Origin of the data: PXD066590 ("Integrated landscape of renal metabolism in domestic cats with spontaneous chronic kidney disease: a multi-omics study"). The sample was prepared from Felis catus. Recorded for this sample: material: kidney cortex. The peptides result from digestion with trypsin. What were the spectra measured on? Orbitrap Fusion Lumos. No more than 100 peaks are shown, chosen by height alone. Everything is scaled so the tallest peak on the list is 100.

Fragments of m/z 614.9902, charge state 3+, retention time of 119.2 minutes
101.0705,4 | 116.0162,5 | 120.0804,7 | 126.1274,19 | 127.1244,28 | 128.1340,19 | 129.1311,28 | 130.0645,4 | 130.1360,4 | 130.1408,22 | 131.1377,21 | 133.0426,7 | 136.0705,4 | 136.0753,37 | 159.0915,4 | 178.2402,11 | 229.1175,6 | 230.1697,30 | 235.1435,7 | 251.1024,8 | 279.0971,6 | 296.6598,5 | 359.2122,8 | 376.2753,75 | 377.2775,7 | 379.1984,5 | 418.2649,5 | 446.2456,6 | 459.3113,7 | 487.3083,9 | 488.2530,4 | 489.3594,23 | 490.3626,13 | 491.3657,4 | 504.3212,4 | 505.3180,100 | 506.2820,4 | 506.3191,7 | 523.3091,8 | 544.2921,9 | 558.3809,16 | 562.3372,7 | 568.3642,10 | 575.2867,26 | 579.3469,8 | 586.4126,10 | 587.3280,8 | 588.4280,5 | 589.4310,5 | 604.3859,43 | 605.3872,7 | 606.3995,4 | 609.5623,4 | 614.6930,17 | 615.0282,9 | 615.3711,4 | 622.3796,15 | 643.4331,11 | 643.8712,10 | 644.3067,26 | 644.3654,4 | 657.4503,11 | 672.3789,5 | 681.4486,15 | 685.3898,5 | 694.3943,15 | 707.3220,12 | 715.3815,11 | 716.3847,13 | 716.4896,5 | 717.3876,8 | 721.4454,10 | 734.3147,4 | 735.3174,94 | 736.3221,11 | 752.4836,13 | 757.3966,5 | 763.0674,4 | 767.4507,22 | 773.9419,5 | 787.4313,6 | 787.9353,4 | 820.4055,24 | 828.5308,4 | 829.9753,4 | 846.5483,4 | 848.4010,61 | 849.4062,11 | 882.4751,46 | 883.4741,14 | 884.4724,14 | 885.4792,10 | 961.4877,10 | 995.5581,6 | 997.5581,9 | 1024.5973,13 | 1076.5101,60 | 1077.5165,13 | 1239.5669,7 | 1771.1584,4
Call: (tmt)-ESEC(cam)IIDYVEK(tmt) - firm
Formula: C75[13C]8H133N15[15N]2O27S
Calculated monoisotopic mass: 1841.9487 Da
Precursor mass error: +0.1 ppm
Bond coverage: 10 of 10
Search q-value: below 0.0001
Protein: 10-formyltetrahydrofolate dehydrogenase (ALDH1L1, A0ABI7XFW3)
Protein positions: 401-411
Neutral mass: 1841.949 Da
Residues the ladder does not order: none
Explained peaks:
505.32 y2
735.32 b4
376.28 y1
848.40 b5
1076.51 b7
882.48 y5
604.39 y3
136.08 imm(Y)
230.17 tag ion
129.13 tag reporter
127.12 tag reporter
575.29 b3
820.41 a5
767.45 y4
130.14 tag reporter
131.14 tag reporter
126.13 tag reporter
128.13 tag reporter
884.47 y5 13C2
883.47 y5 13C
1077.52 b7 13C
707.32 a4
736.32 b4 13C
849.41 b5 13C
885.48 y5 13C3
961.49 b6
487.31 y2-H2O
251.10 internal DY-CO
359.21 b1
377.28 y1 13C
133.04 imm(C(cam))
506.32 y2 13C
1239.57 b8
605.39 y3 13C
279.10 internal DY
229.12 internal ID
995.56 y6
446.25 b2
130.14 tag reporter
Likely co-fragmented peptide: (tmt)-LGPALATGNVVVM(ox)K(tmt) (3+, m/z 615.37): y2 523.31, b4 568.36, y3 622.38, b5 681.45, y4 721.45, b6 752.48, b9 1024.60